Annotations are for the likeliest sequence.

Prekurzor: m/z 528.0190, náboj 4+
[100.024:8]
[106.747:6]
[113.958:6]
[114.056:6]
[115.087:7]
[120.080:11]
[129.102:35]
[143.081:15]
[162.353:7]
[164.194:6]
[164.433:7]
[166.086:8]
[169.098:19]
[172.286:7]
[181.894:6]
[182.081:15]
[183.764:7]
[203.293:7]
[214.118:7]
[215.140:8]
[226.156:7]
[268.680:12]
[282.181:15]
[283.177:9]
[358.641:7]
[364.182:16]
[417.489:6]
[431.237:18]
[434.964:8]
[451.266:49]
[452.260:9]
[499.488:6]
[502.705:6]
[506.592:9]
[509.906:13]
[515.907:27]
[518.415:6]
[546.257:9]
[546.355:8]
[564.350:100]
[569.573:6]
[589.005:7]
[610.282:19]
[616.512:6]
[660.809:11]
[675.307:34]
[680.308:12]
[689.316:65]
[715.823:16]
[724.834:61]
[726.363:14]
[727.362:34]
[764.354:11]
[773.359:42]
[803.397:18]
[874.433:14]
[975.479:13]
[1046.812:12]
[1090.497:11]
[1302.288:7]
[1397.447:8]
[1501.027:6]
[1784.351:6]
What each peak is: 115.09 (int. AA-CO), 143.08 (int. AA), 169.10 (int. PA), 226.16 (int. PK), 282.18 (int. PAL), 283.18 (b3), 364.18 (y10+++), 431.24 (y4), 451.27 (b5), 515.91 (y15+++), 546.26 (y5), 564.35 (b6), 610.28 (y11++), 660.81 (y12++), 675.31 (y6), 680.31 (y13-H2O++), 689.32 (y13++), 715.82 (y14-H2O++), 724.83 (y14++), 764.35 (y15-H2O++), 773.36 (y15++), 803.40 (y7), 874.43 (y8), 975.48 (y9), 1090.50 (y10)
Proposed peptide: GPKPALPAGTEDTAKEDAANR
Estimated probability: 99%
Elemental formula: C88H145N27O33
Precursor error: -1.4 ppm
Explained intensity: 64%
Bond coverage: 14 of 20
From protein: Gelsolin (GSN, P06396)
Residues: 275-295
Measured neutral mass: 2108.047 Da

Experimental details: The origin of the sample is Homo sapiens. Fragmented using HCD.